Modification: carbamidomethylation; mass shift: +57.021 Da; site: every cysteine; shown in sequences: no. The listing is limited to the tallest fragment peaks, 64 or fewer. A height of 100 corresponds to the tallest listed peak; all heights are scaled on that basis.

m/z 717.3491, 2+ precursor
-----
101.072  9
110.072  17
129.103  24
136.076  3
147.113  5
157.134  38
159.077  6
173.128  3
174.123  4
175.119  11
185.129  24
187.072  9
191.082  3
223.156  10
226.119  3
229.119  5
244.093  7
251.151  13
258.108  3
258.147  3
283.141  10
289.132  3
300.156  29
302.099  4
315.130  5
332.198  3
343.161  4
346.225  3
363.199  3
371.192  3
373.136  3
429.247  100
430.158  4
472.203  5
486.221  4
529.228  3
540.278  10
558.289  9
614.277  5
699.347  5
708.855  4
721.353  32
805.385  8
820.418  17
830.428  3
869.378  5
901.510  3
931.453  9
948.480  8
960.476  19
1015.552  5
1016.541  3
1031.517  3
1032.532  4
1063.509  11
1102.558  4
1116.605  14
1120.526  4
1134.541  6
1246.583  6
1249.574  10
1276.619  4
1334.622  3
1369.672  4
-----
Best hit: ALDADQVYEPGQK, 99%
Formula: C62H96N16O23
Matched intensity: 69%
Protein match: NfeD-like C-terminal domain-containing protein (SRIMR7_32130, A0ABY3Z9T6)
Protein positions: 110-122
Taxon: Streptomyces rimosus
Residues the ladder does not order: A1-L2, G11-Q12
Annotation: 101.072 -> immonium Q | 129.103 -> y1-H2O+ | 136.076 -> immonium Y | 147.113 -> y1+ | 157.134 -> a2+ | 159.077 -> internal-DA-CO | 185.129 -> b2+ | 187.072 -> internal-DA | 229.119 -> internal-LD | 244.093 -> internal-DQ | 258.147 -> y2-NH3+ | 283.141 -> internal-PGQ | 300.156 -> b3+ | 302.099 -> internal-DAD | 315.130 -> internal-ADQ | 332.198 -> y3+ | 343.161 -> internal-DQV | 371.192 -> b4+ | 429.247 -> y4+ | 430.158 -> internal-DADQ | 486.221 -> b5+ | 540.278 -> y5-H2O+ | 558.289 -> y5+ | 614.277 -> b6+ | 721.353 -> y6+ | 820.418 -> y7+ | 931.453 -> y8-NH3+ | 948.480 -> y8+ | 1063.509 -> y9+ | 1134.541 -> y10+ | 1249.574 -> y11+

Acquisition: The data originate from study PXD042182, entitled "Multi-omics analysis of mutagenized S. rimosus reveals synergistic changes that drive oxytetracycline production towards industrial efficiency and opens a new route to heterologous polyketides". Species: Streptomyces rimosus subsp. rimosus. Sample conditions: material: cells. Peptides were produced with trypsin as the protease. These spectra were measured on Q Exactive HF. Fragment peaks have been charge-reduced to 1+ wherever their charge could be determined.